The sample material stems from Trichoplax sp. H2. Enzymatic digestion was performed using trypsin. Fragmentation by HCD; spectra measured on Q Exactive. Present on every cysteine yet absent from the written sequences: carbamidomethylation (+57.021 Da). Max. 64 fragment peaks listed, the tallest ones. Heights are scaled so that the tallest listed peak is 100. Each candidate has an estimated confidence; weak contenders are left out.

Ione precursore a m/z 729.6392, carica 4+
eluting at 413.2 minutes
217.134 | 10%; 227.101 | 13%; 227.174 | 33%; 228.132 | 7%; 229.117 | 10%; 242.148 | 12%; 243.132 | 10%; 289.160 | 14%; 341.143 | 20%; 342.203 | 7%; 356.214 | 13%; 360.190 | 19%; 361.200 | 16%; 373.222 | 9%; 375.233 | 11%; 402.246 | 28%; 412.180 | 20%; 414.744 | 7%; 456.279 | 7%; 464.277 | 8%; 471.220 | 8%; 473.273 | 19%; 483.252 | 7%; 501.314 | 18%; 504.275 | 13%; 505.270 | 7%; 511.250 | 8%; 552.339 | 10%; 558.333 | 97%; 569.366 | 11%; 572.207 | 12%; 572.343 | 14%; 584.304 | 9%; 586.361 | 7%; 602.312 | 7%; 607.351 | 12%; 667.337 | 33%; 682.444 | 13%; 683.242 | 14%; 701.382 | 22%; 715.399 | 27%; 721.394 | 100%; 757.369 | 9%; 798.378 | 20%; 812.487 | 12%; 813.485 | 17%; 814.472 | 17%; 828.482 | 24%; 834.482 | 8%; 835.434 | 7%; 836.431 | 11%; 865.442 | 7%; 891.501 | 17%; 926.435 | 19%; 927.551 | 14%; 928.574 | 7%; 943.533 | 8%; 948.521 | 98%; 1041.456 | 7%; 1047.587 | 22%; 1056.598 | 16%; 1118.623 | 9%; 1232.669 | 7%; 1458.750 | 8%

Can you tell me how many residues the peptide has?
The peptide is 26 residues long.

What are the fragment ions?
y2 +NR at 289.16; y3 +L at 402.25; y4 +V at 501.31; y5 +G at 558.33; y6 +Y at 721.39; y6 2+ at 361.20; y7 +I at 834.48; y8 +G at 891.50; y9 +G at 948.52; y10 +V at 1047.59; y11 +A at 1118.62; y12 +N at 1232.67; y14 +PE at 1458.75; b2 +IL at 227.17; b3 +E at 356.21; b5 +PV at 552.34; b6 +Y at 715.40; b7 +L at 828.48; b8 +V at 927.55; b9 +E at 1056.60; int EP at 227.10; int LN at 228.13; int VE at 229.12; int IQ at 242.15; int LE at 243.13; int PEN at 341.14; int LVE at 342.20; int PVY at 360.19; int PENA at 412.18; int PVYL at 473.27; int PENAV at 511.25; int PVYLV at 572.34; int PVYLVE at 701.38

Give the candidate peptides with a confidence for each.
ILEPVYLVEIQCPENAVGGIYGVLNR [0.99]

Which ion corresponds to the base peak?
Identity of m/z 721.394: y6 - the last 6 residues (YGVLNR), charge 1+.